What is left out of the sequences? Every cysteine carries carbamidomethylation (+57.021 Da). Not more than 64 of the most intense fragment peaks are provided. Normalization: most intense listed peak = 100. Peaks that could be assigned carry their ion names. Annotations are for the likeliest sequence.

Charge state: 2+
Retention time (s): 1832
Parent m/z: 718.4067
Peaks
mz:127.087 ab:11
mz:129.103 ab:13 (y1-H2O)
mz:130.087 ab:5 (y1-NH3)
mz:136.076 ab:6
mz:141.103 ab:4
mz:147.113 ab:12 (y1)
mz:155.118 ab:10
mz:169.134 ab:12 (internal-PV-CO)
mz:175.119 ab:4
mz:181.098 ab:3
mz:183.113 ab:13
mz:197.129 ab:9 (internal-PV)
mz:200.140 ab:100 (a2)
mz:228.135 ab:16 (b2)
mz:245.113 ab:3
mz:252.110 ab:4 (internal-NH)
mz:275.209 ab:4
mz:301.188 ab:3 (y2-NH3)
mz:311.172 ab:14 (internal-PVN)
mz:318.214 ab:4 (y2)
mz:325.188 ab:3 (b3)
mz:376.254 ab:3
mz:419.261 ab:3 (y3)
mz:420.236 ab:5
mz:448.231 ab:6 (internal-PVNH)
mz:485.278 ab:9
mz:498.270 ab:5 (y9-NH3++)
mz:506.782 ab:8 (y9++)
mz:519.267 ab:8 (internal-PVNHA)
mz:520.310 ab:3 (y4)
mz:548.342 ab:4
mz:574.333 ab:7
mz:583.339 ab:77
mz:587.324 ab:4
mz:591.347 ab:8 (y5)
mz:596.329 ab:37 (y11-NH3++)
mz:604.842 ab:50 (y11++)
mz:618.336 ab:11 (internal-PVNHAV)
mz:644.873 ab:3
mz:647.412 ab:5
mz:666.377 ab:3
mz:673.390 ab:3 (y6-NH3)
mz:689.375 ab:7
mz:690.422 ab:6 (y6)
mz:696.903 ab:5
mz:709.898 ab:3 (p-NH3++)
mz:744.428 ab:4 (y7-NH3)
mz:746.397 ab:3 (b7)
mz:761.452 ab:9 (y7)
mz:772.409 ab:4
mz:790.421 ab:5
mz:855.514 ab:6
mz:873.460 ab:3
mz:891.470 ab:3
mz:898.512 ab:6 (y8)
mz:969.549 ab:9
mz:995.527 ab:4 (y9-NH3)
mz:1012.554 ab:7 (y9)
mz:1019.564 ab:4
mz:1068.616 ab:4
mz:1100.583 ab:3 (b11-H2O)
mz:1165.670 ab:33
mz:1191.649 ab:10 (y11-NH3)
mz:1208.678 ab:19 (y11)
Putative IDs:
1) NIPVNHAVATTK(+43.01)K [very likely]
Precursor mass error: +3.2 ppm | Bond coverage: 11 of 12 | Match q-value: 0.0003 | Order not shown by the fragments: N1-I2

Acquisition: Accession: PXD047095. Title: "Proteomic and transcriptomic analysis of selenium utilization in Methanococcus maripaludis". Sampled organism(s): Methanococcus maripaludis. The peptides result from digestion with trypsin. The instrument was Q Exactive, and the fragmentation method was HCD.